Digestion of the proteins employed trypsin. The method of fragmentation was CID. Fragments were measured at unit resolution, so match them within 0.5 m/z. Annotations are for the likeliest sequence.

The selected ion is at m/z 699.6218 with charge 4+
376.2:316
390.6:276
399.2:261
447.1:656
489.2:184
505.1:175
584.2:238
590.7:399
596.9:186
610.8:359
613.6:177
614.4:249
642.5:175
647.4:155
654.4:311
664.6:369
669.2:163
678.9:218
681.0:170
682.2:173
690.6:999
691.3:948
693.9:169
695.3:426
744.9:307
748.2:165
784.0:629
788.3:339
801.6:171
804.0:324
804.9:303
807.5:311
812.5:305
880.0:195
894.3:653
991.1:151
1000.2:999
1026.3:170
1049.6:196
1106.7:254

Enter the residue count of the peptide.
The peptide has 20 residues.

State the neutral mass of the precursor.
From (m/z − 1.00728) × 4 we get 2794.458 Da.

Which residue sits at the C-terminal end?
Lysine, written K.

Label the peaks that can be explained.
376.2	y(1)+
399.2	y(5)++
447.1	y(2)+
505.1	y(7)++
584.2	y(3)+
590.7	y(13)+++
610.8	b(8)++
654.4	b(9)++
669.2	b(4)+
695.3	precursor-H2O++++
744.9	y(11)++
748.2	b(11)++
788.3	y(12)++
807.5	b(19)+++
812.5	b(12)++
991.1	b(15)-H2O++
1000.2	b(15)++
1026.3	b(7)+
1049.6	b(16)++
1106.7	b(17)++

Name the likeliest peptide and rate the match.
- (tmt)-NVIIWGNH(cam)SSTQYPDVNHAK(tmt): 85%
- something else: 15%